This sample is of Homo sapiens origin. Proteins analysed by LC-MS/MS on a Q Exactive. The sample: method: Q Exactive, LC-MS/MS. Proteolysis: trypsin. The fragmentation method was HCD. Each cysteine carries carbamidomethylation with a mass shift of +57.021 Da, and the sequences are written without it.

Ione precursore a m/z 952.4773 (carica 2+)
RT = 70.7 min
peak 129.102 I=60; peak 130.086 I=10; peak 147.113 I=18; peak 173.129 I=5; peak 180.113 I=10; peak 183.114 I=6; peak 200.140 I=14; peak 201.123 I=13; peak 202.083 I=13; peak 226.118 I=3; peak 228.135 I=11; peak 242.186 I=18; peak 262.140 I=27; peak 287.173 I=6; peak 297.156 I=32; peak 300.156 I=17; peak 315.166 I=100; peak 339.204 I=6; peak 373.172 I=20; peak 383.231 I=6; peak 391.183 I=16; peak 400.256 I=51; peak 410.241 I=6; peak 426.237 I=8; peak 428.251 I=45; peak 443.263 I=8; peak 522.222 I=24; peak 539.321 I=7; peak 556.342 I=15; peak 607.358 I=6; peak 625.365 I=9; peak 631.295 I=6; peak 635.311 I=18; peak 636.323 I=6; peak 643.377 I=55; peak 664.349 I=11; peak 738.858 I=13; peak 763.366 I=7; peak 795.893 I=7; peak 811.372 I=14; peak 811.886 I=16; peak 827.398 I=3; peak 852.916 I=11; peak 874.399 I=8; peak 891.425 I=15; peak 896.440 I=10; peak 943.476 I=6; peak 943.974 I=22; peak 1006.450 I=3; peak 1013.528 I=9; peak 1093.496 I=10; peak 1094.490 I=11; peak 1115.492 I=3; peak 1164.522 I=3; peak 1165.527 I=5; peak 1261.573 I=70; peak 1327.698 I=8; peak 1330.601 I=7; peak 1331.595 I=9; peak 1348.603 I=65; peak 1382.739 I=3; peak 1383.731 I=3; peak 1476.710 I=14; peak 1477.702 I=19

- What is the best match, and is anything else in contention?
  ISNLKSPASDQQLMEDK (confidence 0.99)

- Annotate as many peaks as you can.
  y1-18 (129.10), y1-17 (130.09), y1 (147.11), a2 (173.13), b2-18 (183.11), int. NL-28 (200.14), b2 (201.12), int. SN (202.08), int. NL (228.14), int. LK (242.19), y2 (262.14), a3 (287.17), b3-18 (297.16), b3 (315.17), y3-18 (373.17), y3 (391.18), a4 (400.26), b4-18 (410.24), b4 (428.25), int. SNLK (443.26), y4 (522.22), b5-17 (539.32), b5 (556.34), b6-18 (625.37), y11(2+) (631.30), y5 (635.31), b6 (643.38), y13(2+) (738.86), y6 (763.37), y7-17 (874.40), y7 (891.43), p-18(2+) (943.48), y8 (1006.45), b10 (1013.53), y10 (1164.52), y11 (1261.57), y12-18 (1330.60), y12-18 isotope (1331.60), y12 (1348.60), b13 (1382.74), b13 isotope (1383.73), y13 (1476.71), y13 isotope (1477.70)

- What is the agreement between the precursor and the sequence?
  Theory gives m/z 952.4751; the error is then +2.3 ppm.

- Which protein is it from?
  All-trans-retinol dehydrogenase [NAD(+)] ADH4 (ADH4, P08319), residues 116 to 132.

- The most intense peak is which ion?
  m/z 315.166 corresponds to b3, i.e. the first 3 residues (ISN), charge 1+.

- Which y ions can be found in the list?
  y1, y2, y3, y4, y5, y6, y7, y8, y10, y11, y12 and y13.